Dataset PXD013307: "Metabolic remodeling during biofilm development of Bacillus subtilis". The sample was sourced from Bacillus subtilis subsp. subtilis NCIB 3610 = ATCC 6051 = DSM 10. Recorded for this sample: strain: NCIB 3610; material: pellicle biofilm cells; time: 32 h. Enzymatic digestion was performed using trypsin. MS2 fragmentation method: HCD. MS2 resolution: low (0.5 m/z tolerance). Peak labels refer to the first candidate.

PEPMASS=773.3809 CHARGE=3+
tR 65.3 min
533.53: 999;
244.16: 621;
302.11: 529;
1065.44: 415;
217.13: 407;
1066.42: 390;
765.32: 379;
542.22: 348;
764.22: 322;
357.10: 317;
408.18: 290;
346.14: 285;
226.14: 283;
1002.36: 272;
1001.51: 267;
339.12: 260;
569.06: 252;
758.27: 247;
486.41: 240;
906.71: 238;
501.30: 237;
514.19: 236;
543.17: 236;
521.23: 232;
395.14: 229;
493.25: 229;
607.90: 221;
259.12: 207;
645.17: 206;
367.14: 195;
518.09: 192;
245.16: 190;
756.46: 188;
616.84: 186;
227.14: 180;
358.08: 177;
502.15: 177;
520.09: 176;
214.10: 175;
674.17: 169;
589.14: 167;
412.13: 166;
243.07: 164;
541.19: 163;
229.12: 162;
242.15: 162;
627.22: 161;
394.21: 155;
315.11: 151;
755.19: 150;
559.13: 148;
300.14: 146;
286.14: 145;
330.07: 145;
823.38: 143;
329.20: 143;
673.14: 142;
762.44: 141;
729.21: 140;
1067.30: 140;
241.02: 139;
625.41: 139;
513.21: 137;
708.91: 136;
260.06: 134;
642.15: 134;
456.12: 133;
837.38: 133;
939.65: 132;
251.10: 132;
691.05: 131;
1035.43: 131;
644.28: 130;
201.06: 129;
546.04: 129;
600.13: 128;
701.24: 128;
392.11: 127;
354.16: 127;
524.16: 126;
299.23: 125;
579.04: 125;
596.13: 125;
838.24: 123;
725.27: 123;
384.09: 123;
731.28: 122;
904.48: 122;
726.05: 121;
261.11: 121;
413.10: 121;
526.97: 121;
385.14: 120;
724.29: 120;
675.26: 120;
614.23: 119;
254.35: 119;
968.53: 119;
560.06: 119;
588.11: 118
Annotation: 533.53: y(9)²⁺, 244.16: y(2), 1065.44: y(9), 542.22: b(5)-NH3, 764.22: y(6), 357.10: y(3), 520.09: y(4), 214.10: a(2), 412.13: b(4), 242.15: b(2), 627.22: b(11)²⁺, 559.13: b(5), 837.38: b(7), 1035.43: b(9)-H2O, 968.53: y(8)
Likeliest peptide: QLGLFMFSEEAPGM[Oxidation]PFYLPK
Match confidence: very strong, 99%
Other candidates: nothing close
Formula: C110H160N22O29S2; Bond coverage: 10 of 19; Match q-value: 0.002; From protein: Threonine--tRNA ligase 2 (thrZ, P18256); Organism: Bacillus subtilis; Neutral mass: 2317.121 Da; Residues the ladder does not order: Q1-L2, G3-L4, M6-F7, S8-A11, G13-M14, P15-F16, P19-K20